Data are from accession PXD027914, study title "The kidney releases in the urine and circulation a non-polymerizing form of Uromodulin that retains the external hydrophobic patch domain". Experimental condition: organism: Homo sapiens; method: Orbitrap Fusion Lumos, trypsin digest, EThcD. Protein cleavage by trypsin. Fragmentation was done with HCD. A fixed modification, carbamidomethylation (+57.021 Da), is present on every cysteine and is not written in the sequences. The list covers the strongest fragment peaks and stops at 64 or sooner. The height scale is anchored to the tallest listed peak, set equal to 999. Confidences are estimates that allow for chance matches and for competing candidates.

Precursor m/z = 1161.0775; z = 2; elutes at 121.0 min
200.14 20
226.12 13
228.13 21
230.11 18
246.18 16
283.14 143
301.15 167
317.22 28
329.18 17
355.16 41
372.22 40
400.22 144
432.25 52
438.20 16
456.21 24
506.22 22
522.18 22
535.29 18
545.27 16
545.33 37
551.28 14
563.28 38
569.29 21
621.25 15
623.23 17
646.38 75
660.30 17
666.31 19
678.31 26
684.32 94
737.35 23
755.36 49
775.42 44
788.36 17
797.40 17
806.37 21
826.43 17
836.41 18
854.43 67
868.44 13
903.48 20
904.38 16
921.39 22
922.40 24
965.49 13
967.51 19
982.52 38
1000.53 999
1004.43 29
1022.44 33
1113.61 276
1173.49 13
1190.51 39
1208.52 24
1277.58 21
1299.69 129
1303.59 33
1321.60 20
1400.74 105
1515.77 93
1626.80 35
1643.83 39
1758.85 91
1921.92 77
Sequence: ATQVYDQDTWLPQETLDAVK (highly likely, 90%)
Elemental formula: C103H157N25O36
Calculated monoisotopic mass: 2320.1223 Da
Bond coverage: 16 of 19
Fragment assignments:
- int. QV-CO, 200.14
- int. PQ, 226.12
- int. QV, 228.13
- int. TQ, 230.11
- y2+, 246.18
- b3-H2O+, 283.14
- b3+, 301.15
- y3+, 317.22
- int. TQV, 329.18
- int. PQE, 355.16
- a4+, 372.22
- b4+, 400.22
- y4+, 432.25
- int. PQET, 456.21
- int. QVYD, 506.22
- int. YDQD, 522.18
- a5+, 535.29
- b5-H2O+, 545.27
- y5+, 545.33
- b5+, 563.28
- int. PQETL, 569.29
- y6+, 646.38
- b6-H2O+, 660.30
- b6+, 678.31
- int. PQETLD, 684.32
- y7+, 775.42
- b7-H2O+, 788.36
- b7+, 806.37
- y8+, 903.48
- b8+, 921.39
- b8+ M+1, 922.40
- y9-H2O+, 982.52
- y9+, 1000.53
- b9-H2O+, 1004.43
- b9+, 1022.44
- y10+, 1113.61
- b10-H2O+, 1190.51
- b10+, 1208.52
- y11+, 1299.69
- b11-H2O+, 1303.59
- b11+, 1321.60
- y12+, 1400.74
- y13+, 1515.77
- y14-NH3+, 1626.80
- y14+, 1643.83
- y15+, 1758.85
- y16+, 1921.92